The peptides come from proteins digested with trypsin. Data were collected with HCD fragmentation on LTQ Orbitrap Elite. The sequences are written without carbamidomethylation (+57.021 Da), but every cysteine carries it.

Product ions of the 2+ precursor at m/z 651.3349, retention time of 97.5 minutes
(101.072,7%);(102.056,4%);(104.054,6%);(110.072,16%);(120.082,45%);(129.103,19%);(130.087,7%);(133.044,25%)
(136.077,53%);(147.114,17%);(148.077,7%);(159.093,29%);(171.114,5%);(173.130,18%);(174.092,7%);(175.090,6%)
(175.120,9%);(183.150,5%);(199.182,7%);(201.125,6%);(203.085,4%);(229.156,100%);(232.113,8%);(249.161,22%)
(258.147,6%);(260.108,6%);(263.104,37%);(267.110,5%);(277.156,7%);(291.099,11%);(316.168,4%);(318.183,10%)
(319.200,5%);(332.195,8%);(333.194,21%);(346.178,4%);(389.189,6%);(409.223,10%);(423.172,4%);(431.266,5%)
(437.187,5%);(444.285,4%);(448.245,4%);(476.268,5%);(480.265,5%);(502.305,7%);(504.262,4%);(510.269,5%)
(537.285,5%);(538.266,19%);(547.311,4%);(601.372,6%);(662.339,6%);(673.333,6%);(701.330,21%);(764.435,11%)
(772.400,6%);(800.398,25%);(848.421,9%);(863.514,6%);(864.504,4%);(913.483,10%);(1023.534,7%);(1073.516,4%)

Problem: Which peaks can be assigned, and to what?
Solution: 102.056 -> immonium E, 110.072 -> immonium H, 133.044 -> immonium C(cam), 136.077 -> immonium Y, 229.156 -> y2, 389.189 -> y3, 409.223 -> b4, 448.245 -> b8-H2O^2+, 510.269 -> a5, 538.266 -> b5, 673.333 -> a6, 701.330 -> b6, 772.400 -> a7, 800.398 -> b7, 913.483 -> b8, 1073.516 -> b9

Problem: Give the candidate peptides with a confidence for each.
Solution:
* SAIHEYVLCPL	0.99